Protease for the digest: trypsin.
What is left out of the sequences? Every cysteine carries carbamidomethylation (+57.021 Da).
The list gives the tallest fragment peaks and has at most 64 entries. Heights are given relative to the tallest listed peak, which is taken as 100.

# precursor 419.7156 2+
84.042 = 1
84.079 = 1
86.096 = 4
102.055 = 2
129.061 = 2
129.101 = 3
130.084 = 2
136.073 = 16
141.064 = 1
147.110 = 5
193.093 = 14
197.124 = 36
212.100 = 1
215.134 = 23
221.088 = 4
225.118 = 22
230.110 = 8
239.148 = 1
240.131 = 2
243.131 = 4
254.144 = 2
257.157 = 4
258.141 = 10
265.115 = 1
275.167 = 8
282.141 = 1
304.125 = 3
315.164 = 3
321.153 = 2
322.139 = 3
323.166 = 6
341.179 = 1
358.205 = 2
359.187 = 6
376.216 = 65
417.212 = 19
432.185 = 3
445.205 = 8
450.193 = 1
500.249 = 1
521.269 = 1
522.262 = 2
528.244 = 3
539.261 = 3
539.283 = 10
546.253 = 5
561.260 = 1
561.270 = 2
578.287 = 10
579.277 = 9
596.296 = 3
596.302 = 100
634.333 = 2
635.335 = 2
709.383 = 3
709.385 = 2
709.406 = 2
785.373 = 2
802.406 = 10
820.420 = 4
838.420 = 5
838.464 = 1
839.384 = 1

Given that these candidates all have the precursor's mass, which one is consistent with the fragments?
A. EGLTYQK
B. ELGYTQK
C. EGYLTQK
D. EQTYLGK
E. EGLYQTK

ELGYTQK, choice B.

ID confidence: 99%
Annotated peaks: y1 +K = 147.110 | y2 +Q = 275.167 | y3 +T = 376.216 | y4 +Y = 539.283 | y5 +G = 596.302 | y6 +L = 709.385 | b2 +EL = 243.131 | y1-H2O = 129.101 | y1-NH3 = 130.084 | y2-H2O = 257.157 | y2-NH3 = 258.141 | y3-H2O = 358.205 | y3-NH3 = 359.187 | y4-H2O = 521.269 | y4-NH3 = 522.262 | y5-H2O = 578.287 | y5-NH3 = 579.277 | b2-H2O = 225.118 | b3-H2O = 282.141 | b4-H2O = 445.205 | b5-H2O = 546.253 | a1 = 102.055 | a2 = 215.134 | precursor = 838.420 | internal-TQ-H2O = 212.100 | internal-TQ = 230.110 | internal-YT = 265.115 | internal-GYT-H2O = 304.125 | internal-GYT = 322.139 | internal-GYTQ = 450.193 | immonium K-NH3 = 84.079 | immonium L/I = 86.096 | immonium Y = 136.073